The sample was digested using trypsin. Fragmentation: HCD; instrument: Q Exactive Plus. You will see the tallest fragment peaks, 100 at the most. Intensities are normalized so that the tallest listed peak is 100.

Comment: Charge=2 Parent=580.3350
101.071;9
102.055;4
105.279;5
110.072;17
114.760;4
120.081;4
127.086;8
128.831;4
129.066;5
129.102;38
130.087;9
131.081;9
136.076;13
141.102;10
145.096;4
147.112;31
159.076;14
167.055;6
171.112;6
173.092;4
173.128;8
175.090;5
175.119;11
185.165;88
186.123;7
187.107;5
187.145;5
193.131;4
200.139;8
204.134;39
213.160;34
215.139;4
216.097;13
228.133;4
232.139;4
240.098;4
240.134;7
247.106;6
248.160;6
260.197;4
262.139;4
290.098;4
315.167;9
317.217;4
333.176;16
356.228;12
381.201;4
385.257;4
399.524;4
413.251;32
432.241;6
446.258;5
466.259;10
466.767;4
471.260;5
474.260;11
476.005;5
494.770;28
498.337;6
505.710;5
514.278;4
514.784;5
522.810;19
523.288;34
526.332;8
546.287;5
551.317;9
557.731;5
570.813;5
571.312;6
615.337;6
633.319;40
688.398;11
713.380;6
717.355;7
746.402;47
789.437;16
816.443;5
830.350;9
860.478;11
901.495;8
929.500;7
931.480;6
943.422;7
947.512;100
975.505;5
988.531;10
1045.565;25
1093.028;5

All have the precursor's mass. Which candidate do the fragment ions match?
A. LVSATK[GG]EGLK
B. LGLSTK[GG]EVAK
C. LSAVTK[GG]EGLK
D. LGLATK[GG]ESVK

LVSATK[GG]EGLK, option A. b and y ions with a match: 10 for A, 6 for B, 6 for C and 2 for D.

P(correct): 99%
Fragment annotation:
102.055  immonium E
129.102  y1-18
130.087  y1-17
147.112  y1
185.165  a2
213.160  b2
260.197  y2
317.217  y3
446.258  y4
474.260  y8^2
514.784  y9-18^2
688.398  y5
789.437  y6
860.478  y7
929.500  y8-18
947.512  y8